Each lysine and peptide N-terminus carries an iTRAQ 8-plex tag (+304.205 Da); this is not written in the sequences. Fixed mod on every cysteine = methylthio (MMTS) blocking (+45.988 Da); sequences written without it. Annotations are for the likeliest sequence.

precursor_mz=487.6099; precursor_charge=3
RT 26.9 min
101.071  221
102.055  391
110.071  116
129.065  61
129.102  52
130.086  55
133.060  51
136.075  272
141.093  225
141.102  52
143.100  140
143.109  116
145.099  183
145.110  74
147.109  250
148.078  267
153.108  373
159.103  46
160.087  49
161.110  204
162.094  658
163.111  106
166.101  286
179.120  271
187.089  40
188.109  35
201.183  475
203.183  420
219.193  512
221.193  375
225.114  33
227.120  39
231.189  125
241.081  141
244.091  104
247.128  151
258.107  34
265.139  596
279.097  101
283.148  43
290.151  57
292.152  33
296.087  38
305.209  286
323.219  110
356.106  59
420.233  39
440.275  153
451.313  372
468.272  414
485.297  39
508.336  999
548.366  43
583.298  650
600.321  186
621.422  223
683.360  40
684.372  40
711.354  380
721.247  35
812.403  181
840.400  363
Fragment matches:
- imm Q, 101.07
- imm E, 102.06
- imm Y, 136.08
- tag ion, 305.21
- a1, 440.28
- y1, 451.31
- b1, 468.27
- y2, 508.34
- b2, 583.30
- y3, 621.42
- a3, 683.36
- b3, 711.35
- a4, 812.40
- b4, 840.40
Candidate peptides:
* YDQELGK	0.98
Matched intensity: 40% | Backbone bonds with an ion: 6 of 6 | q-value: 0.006 | Residues whose order the peaks leave open: none

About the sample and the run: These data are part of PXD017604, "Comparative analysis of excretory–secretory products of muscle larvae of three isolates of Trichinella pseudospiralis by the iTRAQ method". Species sampled: Trichinella pseudospiralis. Experimental condition: material: excretory-secretory products of muscle larvae; time: muscle larva stage; isolates mixed: USA, Australia, Russia (2 channels each). Protease used: trypsin. Mass spectrometer: Q Exactive.